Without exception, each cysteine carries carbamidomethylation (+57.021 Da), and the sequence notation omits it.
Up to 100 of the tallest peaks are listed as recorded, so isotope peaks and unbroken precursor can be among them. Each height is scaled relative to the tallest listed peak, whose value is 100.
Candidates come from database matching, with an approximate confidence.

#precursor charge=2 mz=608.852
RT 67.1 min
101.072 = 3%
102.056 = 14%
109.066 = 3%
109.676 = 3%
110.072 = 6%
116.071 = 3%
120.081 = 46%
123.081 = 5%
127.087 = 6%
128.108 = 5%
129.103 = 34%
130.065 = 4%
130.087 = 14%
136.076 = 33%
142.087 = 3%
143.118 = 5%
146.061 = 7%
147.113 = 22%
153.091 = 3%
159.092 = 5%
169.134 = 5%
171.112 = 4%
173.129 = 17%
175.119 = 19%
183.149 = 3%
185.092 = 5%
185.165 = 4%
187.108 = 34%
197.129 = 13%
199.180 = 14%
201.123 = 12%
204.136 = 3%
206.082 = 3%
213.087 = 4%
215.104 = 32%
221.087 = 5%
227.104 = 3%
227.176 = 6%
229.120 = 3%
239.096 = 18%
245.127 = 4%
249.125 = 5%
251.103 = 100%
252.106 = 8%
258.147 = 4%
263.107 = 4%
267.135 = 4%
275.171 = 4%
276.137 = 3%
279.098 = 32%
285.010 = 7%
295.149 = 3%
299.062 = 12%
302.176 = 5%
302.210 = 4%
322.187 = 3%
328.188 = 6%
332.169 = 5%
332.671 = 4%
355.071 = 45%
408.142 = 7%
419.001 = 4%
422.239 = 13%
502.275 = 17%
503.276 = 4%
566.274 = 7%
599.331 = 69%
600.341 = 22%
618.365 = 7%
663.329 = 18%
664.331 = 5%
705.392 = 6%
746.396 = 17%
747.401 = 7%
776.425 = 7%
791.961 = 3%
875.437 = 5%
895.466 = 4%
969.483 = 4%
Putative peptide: DVILASPVFQK, 0.99
Modifications: none; Molecular formula: C57H93N13O16; Matched intensity: 33%; Backbone bonds with an ion: 8 of 10; Protein: Uncharacterized protein (PHATRDRAFT_47966, B7G5I9); Residues: 102-112; Observed mass: 1215.689 Da
Assigned peaks: b6 at 599.331, Imm-F at 120.081, y1-H2O at 129.103, a2 at 187.108, b2 at 215.104, y1 at 147.113, y1-NH3 at 130.087, y3 at 422.239, y5 at 618.365, y7 at 776.425, y6 at 705.392, b3 at 328.188, y2-NH3 at 258.147, y2 at 275.171, Imm-Q at 101.072

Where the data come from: The biological material was derived from Phaeodactylum tricornutum. Enzyme used for proteolysis: trypsin. Acquisition details: instrument Q Exactive HF, fragmentation HCD.